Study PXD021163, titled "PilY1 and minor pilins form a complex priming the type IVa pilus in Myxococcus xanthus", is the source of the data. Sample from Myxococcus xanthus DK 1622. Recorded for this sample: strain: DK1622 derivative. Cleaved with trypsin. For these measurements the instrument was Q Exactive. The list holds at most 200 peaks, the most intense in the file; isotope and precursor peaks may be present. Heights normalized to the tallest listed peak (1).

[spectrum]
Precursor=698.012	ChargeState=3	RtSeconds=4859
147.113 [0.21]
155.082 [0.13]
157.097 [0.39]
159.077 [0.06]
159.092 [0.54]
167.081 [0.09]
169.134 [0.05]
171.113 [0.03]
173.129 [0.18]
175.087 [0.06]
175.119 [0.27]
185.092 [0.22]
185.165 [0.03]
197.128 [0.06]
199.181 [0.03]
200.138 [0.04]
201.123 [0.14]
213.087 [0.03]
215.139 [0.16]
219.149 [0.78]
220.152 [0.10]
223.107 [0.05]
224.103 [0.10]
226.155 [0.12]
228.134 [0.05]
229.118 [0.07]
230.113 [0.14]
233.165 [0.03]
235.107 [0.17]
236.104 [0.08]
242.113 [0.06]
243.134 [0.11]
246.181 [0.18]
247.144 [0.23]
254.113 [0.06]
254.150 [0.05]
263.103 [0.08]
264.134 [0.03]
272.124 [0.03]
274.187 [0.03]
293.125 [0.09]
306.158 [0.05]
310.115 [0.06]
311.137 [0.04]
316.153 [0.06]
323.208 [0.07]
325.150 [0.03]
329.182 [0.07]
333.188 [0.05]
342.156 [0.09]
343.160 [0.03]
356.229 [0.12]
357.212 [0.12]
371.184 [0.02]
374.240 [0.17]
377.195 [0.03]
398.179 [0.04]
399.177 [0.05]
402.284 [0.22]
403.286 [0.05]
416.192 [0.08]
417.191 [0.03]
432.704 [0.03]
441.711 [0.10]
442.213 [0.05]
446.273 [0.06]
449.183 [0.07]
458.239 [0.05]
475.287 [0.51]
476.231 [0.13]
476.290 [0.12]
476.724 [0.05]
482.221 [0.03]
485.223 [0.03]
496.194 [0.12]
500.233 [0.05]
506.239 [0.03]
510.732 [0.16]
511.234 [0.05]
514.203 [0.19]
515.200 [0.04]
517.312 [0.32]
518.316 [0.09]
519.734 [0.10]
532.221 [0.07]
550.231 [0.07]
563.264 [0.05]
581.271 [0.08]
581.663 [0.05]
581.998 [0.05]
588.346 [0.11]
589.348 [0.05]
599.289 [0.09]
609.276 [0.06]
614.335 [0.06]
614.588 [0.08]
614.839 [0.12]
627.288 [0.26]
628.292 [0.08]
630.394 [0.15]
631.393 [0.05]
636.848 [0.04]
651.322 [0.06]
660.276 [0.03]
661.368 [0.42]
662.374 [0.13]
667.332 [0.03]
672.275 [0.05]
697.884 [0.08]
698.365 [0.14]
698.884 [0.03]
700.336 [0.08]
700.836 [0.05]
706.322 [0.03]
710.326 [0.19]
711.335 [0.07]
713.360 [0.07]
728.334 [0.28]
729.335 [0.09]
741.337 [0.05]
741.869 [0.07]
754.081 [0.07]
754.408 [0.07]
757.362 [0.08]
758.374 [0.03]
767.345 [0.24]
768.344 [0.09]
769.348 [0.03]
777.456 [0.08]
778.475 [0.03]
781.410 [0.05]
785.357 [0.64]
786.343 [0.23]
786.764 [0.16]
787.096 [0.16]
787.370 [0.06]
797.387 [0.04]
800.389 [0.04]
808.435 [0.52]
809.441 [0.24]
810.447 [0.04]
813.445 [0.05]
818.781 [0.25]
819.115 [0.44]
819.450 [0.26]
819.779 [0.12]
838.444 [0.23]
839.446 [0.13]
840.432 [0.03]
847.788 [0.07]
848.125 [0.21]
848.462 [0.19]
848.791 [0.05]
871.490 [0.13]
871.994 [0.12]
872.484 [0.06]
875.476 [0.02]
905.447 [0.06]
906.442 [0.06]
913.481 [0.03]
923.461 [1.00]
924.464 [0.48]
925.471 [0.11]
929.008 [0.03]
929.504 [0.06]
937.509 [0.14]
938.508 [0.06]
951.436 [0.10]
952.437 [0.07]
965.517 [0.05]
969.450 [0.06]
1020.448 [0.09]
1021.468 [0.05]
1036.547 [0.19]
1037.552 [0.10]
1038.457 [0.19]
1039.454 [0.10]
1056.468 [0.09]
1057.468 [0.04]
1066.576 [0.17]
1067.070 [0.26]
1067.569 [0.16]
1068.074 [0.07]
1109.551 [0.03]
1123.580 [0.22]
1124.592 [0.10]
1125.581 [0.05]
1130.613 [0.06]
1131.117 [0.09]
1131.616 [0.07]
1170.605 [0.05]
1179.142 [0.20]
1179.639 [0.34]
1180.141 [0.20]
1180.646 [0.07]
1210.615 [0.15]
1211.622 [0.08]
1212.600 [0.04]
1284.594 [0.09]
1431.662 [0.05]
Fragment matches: 147.113 (y_1 +K), 246.181 (y_2 +V), 374.240 (y_3 +Q), 475.287 (y_4 +T), 661.368 (y_5 +W), 808.435 (y_6 +F), 923.461 (y_7 +D), 1036.547 (y_8 +L), 1123.580 (y_9 +S), 1210.615 (y_10 +S), 342.156 (b_3 +FGH), 399.177 (b_4 +G), 514.203 (b_5 +D), 627.288 (b_6 +I), 728.334 (b_7 +T), 785.357 (b_8 +G), 441.711 (b_9(2+) +P), 969.450 (b_10 +S), 485.223 (b_10(2+)), 1056.468 (b_11 +S), 1284.594 (b_13 +LD), 1431.662 (b_14 +F), 356.229 (y_3-H2O), 357.212 (y_3-NH3), 905.447 (y_7-H2O), 496.194 (b_5-H2O), 609.276 (b_6-H2O), 710.326 (b_7-H2O), 767.345 (b_8-H2O), 432.704 (b_9-H2O(2+)), 951.436 (b_10-H2O), 1038.457 (b_11-H2O), 519.734 (b_11-H2O(2+)), 371.184 (a_4), 599.289 (a_6), 700.336 (a_7), 757.362 (a_8), 155.082 (int. GP), 157.097 (int. PS-CO), 159.077 (int. TG), 167.081 (int. PS-H2O), 173.129 (int. SL-CO), 185.092 (int. PS), 197.128 (int. IT-H2O), 200.138 (int. QV-CO), 201.123 (int. SL), 215.139 (int. IT), 224.103 (int. GPS-H2O), 228.134 (int. QV), 229.118 (int. DI), 230.113 (int. TQ), 235.107 (int. DF-CO), 242.113 (int. GPS), 254.113 (int. PSS-H2O), 263.103 (int. DF), 272.124 (int. PSS), 310.115 (int. HGD), 316.153 (int. SLD), 329.182 (int. TQV), 343.160 (int. TGPS), 398.179 (int. WTQ-H2O), 416.192 (int. WTQ), 449.183 (int. DFW), 500.233 (int. PSSLD), 550.231 (int. DFWT), 563.264 (int. FWTQ), 159.092 (immonium W), 417.191 (int. WTQ 13C), 442.213 (b_9(2+) 13C), 476.290 (y_4 13C), 628.292 (b_6 13C), 662.374 (y_5 13C), 711.335 (b_7-H2O 13C), 729.335 (b_7 13C), 768.344 (b_8-H2O 13C), 769.348 (b_8-H2O 13C2), 809.441 (y_6 13C), 810.447 (y_6 13C2), 906.442 (y_7-H2O 13C), 924.464 (y_7 13C), 925.471 (y_7 13C2), 952.437 (b_10-H2O 13C), 1037.552 (y_8 13C), 1039.454 (b_11-H2O 13C), 1057.468 (b_11 13C), 1124.592 (y_9 13C), 1211.622 (y_10 13C)
Best candidate: FGHGDITGPSSLDFWTQVK
Confidence: 0.99
Runners-up: none
Modified residues: none
Elemental formula: C96H138N24O29
Theoretical neutral mass: 2091.0062 Da
Backbone bonds with an ion: 16 of 18
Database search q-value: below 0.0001
Source protein: Methylmalonate-semialdehyde dehydrogenase (mmsA, Q1DG19)
Precursor neutral mass: 2091.014 Da
Order not fixed by the main ion series: F1-H3